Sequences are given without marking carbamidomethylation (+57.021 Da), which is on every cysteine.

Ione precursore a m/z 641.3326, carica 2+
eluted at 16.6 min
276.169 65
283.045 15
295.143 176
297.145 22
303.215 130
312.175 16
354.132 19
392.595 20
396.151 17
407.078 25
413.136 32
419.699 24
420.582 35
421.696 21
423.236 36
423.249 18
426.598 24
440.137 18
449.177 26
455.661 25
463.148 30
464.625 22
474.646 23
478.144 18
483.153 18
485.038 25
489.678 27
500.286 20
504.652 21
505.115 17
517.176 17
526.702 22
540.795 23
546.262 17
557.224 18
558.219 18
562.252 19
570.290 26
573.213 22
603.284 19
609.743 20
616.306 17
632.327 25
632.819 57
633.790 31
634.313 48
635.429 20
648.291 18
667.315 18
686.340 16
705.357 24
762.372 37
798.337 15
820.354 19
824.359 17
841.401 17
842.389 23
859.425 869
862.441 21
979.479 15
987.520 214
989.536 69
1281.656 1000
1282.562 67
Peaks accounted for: y2 +KR (303.215), y5 +SED (634.313), y6 +A (705.357), y7 +G (762.372), y8 +P (859.425), y9 +K (987.520), b2 +FF (295.143), b3 +K (423.236), y5-H2O (616.306), y8-NH3 (842.389), precursor-H2O++ (632.327), precursor-NH3++ (632.819), precursor (1281.656), int. FK (276.169)
ID: FFKPGASEDKR [very strong, 99%]
Mods: none
Calculated monoisotopic mass: 1280.6513 Da
Error: -0.5 ppm
Matched intensity: 70%
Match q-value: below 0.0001
Neutral mass: 1280.651 Da
Order not fixed by the main ion series: S7-D9, K10-R11

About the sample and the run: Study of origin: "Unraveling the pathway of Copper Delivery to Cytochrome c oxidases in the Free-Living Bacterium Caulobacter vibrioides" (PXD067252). Source organism: Caulobacter vibrioides NA1000. Recorded for this sample: strain: NA1000; material: whole cells. Proteins were subjected to digestion with trypsin. Acquisition was done on timsTOF Pro.